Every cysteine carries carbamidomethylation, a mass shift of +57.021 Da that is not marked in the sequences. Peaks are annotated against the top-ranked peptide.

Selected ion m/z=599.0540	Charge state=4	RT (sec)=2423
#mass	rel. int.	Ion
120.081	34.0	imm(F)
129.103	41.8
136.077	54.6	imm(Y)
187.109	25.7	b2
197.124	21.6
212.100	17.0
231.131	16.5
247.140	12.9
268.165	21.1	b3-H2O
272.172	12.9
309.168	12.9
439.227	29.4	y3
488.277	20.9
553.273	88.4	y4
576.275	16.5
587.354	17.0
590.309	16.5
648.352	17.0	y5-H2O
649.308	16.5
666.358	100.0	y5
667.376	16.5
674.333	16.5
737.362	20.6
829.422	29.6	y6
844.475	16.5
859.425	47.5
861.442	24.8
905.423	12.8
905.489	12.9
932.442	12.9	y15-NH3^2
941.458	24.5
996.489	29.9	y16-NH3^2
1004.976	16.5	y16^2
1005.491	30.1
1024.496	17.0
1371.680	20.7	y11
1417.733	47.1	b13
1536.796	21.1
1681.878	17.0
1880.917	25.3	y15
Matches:
1) VSVVQHSERPSPNFYLNTYR	0.90
Modifications: none | Elemental formula: C107H161N31O32 | Calculated mass: 2392.1924 Da | Precursor error: -2.3 ppm | Bond coverage: 9 of 19 | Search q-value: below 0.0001 | Neutral mass: 2392.187 Da | Residues whose order the peaks leave open: V1-S2, H6-R9, P10-N13, T18-R20

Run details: Sample organism: Cyprinus carpio. Sample conditions: material: skin mucus; treatment: non-exposed control; group: non-exposed control. The proteins had been digested by trypsin. For these measurements the instrument was TripleTOF 5600.